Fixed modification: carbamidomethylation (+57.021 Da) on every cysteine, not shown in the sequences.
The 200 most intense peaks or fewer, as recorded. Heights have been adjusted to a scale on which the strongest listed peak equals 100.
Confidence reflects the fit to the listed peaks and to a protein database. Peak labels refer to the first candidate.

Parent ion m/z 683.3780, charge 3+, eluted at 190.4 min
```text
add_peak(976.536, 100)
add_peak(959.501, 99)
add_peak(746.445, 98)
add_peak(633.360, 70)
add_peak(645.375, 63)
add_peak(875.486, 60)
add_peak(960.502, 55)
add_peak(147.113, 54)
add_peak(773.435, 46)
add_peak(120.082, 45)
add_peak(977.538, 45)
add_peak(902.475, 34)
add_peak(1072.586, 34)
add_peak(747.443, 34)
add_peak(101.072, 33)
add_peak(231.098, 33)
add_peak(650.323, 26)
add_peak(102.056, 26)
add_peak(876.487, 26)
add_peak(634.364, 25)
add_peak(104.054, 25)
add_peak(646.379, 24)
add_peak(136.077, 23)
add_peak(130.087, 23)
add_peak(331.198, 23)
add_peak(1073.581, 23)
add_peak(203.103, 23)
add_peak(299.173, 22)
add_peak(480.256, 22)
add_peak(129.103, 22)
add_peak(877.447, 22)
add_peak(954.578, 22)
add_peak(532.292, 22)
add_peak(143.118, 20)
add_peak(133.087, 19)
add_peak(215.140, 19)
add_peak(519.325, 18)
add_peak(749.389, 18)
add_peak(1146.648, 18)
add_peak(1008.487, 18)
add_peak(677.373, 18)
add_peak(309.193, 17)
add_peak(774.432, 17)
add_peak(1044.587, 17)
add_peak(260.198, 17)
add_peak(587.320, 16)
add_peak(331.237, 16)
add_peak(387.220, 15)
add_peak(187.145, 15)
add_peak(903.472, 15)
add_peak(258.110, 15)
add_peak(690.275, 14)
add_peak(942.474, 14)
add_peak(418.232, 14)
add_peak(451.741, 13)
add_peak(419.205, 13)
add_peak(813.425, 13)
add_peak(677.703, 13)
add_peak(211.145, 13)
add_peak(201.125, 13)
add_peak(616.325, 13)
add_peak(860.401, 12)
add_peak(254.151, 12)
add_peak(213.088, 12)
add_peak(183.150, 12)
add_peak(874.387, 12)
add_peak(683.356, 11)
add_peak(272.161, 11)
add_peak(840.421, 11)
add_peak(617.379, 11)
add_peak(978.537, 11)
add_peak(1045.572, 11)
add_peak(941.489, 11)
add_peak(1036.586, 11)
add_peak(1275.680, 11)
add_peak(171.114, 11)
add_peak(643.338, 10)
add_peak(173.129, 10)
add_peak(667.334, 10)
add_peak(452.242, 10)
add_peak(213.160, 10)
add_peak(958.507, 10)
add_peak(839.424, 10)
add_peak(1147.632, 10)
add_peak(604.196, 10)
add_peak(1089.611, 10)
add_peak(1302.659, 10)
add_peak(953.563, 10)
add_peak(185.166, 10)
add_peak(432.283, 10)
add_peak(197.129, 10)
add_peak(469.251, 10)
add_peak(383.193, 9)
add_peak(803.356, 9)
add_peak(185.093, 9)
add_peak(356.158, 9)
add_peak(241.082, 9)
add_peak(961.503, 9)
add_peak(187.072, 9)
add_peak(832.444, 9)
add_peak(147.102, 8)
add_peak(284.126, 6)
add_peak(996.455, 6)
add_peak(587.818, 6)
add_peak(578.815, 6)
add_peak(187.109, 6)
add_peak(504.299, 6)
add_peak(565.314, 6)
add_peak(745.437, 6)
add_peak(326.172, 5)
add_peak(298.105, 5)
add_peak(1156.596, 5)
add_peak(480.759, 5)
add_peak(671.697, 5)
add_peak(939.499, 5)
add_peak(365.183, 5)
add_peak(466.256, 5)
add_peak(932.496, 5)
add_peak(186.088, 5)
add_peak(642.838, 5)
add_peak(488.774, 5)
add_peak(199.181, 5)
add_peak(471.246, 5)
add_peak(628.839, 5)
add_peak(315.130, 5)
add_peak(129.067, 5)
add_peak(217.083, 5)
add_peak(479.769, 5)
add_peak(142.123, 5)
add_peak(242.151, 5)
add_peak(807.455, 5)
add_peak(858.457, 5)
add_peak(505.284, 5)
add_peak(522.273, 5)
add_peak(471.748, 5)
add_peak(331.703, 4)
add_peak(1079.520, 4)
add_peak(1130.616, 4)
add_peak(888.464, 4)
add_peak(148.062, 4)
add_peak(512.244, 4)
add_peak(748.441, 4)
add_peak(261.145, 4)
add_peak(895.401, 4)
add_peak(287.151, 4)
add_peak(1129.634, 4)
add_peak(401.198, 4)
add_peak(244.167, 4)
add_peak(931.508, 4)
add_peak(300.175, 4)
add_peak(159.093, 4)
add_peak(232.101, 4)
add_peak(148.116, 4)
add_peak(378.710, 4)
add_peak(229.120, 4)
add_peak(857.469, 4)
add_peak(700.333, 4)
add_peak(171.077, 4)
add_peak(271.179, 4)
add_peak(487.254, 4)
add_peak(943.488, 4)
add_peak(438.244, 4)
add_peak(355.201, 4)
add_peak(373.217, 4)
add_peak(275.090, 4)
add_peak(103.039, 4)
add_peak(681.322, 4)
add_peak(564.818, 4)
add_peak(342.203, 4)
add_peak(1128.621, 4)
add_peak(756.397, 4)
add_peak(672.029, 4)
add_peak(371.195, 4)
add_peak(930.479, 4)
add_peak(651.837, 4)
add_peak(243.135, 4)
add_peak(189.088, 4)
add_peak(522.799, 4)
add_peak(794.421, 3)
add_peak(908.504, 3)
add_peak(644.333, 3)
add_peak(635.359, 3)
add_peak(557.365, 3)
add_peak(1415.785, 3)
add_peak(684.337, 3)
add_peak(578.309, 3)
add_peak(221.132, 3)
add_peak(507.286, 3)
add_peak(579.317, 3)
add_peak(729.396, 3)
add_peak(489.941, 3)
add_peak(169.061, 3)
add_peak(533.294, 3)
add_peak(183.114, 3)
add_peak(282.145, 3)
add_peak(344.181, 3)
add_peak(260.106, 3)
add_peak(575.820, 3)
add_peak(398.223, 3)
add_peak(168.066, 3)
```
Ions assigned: imm. Q (101.072) | imm. E (102.056) | imm. F (120.082) | y1-H2O+ (129.103) | y1-NH3+ (130.087) | int. GL-CO (143.118) | y1+ (147.113) | y1+ M+1 (148.116) | int. EG-H2O (169.061) | int. ST-H2O (171.077) | int. GL (171.114) | int. EG (187.072) | int. LT-CO (187.145) | int. ST (189.088) | int. LT-H2O (197.129) | int. DL-CO (201.125) | int. TE-CO (203.103) | int. TE-H2O (213.088) | int. LT (215.140) | int. DL (229.120) | int. TE (231.098) | int. TE M+1 (232.101) | int. LQ (242.151) | int. EL (243.135) | int. GLT-H2O (254.151) | int. QE (258.110) | y2+ (260.198) | int. GLT (272.161) | b2-NH3+ (287.151) | int. QEG (315.130) | int. LTE-H2O (326.172) | y3+ (331.237) | int. DLL (342.203) | int. LTE (344.181) | int. LQE (371.195) | b6-NH3++ (378.710) | b6++ (387.220) | b3-H2O+ (401.198) | b3+ (419.205) | y4+ (432.283) | y8++ (438.244) | b7++ (451.741) | b7++ M+1 (452.242) | b8-H2O++ (471.246) | b8-H2O++ M+1 (471.748) | y9-H2O++ (479.769) | b8++ (480.256) | b8++ M+1 (480.759) | y9++ (488.774) | b4+ (532.292) | b4+ M+1 (533.294) | y11-H2O++ (564.818) | y11-NH3++ (565.314) | b10-H2O++ (578.309) | b10++ (587.320) | b10++ M+1 (587.818) | y6-NH3+ (616.325) | a5+ (617.379) | y6+ (633.360) | y6+ M+1 (634.364) | b11-H2O++ (642.838) | b5+ (645.375) | b5+ M+1 (646.379) | b11++ (651.837) | parent-H2O+++ (677.373) | parent-H2O+++ M+1 (677.703) | a6+ (745.437) | y7+ (746.445) | y7+ M+1 (747.443) | y7+ M+2 (748.441) | b6-NH3+ (756.397) | b6+ (773.435) | b6+ M+1 (774.432) | y8-H2O+ (857.469) | y8-NH3+ (858.457) | y8+ (875.486) | y8+ M+1 (876.487) | b7+ (902.475) | b7+ M+1 (903.472) | a8+ (931.508) | b8-H2O+ (941.489) | b8-NH3+ (942.474) | b8+ (959.501) | b8+ M+1 (960.502) | b8+ M+2 (961.503) | y9+ (976.536) | y9+ M+1 (977.538) | y9+ M+2 (978.537) | a9+ (1044.587) | b9+ (1072.586) | b9+ M+1 (1073.581) | y10+ (1089.611) | y11-H2O+ (1128.621) | y11-H2O+ M+1 (1129.634) | y11+ (1146.648) | b10-NH3+ (1156.596) | y12+ (1275.680) | b11+ (1302.659)
Best match: FRDLLQEGLTELNSTAIK 99%
Calculated monoisotopic mass: 2047.0950 Da; Intensity explained: 68%; Bonds covered: 14 of 17; Organism: Homo sapiens; Order not fixed by the main ion series: F1-D3, N13-S14

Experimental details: Derived from Homo sapiens. Conditions of this sample: method: Q Exactive, LC-MS/MS. Protease: trypsin. Method used for fragmentation: HCD.